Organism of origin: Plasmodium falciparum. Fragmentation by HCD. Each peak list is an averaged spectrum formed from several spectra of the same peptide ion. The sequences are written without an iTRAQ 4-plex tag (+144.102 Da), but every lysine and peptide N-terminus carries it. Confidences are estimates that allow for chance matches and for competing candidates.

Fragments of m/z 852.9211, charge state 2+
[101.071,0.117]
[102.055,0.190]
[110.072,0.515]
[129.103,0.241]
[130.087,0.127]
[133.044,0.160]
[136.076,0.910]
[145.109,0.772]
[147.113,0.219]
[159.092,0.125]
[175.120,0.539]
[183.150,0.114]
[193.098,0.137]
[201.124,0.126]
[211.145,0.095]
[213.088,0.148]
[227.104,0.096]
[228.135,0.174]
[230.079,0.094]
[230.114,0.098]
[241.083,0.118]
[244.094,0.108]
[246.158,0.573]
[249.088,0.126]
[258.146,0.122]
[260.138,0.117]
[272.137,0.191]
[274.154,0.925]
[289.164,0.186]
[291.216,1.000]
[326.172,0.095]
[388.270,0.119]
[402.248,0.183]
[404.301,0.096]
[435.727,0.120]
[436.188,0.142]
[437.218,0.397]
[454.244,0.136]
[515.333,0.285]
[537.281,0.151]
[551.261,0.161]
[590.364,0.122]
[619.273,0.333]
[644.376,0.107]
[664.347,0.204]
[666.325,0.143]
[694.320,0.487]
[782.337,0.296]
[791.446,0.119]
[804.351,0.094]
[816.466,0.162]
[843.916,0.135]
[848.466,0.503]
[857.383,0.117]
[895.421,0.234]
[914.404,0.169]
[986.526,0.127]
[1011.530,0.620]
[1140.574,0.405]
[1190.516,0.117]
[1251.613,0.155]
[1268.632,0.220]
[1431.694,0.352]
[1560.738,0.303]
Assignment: EYQEYGFEIINR (confidence 0.99)
Modifications: only the fixed ones
Elemental formula: C75[13C]3H113N18[15N]O24
Calculated mass: 1703.8277 Da
Intensity explained: 58%
Bond coverage: 11 of 11
Explained peaks:
* 175.120 = y1
* 289.164 = y2
* 402.248 = y3
* 515.333 = y4
* 644.376 = y5
* 791.446 = y6
* 848.466 = y7
* 1011.530 = y8
* 1140.574 = y9
* 1268.632 = y10
* 1431.694 = y11
* 274.154 = b1
* 437.218 = b2
* 694.320 = b4
* 857.383 = b5
* 914.404 = b6
* 1190.516 = b8
* 272.137 = y2-NH3
* 1251.613 = y10-NH3
* 246.158 = a1
* 537.281 = a3
* 666.325 = a4
* 843.916 = p-H2O^2+
* 228.135 = int IN
* 101.071 = imm(Q)
* 102.055 = imm(E)
* 136.076 = imm(Y)
* 145.109 = tag ion